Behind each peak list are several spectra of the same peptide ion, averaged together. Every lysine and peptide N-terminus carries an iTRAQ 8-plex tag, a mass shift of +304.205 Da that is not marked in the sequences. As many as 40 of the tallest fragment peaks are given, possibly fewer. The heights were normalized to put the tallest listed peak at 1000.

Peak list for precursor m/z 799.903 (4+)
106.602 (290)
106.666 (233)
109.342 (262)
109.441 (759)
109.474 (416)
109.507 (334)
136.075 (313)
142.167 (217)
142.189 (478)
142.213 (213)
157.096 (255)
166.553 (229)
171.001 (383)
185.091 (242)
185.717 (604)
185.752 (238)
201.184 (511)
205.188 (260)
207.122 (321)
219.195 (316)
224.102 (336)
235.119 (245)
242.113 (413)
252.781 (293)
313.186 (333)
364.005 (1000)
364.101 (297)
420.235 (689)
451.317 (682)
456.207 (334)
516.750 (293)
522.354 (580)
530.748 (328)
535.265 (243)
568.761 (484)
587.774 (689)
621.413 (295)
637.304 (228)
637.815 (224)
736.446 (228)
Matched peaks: y1 +K at 451.317 | y2 +A at 522.354 | y3 +V at 621.413 | y4 +D at 736.446 | b1 +N(+0.98) at 420.235 | b2 +N(+0.98) at 535.265 | b7++ at 530.748 | b8++ +N at 587.774 | b9++ +V at 637.304 | int. PSG-H2O at 224.102 | int. PSG at 242.113 | int. NVV at 313.186 | int. PSGVD at 456.207 | imm. Y at 136.075 | b9++ isotope at 637.815
Proposed peptides:
1. N(+0.98)N(+0.98)AGYPHNVVFDEDEIPSGVDVAK, probability 0.85
PTMs: deamidation on N1 and deamidation on N2
Explained intensity: 39%
Organism: Arabidopsis thaliana

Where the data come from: Organism: Arabidopsis thaliana. The data were collected using HCD fragmentation.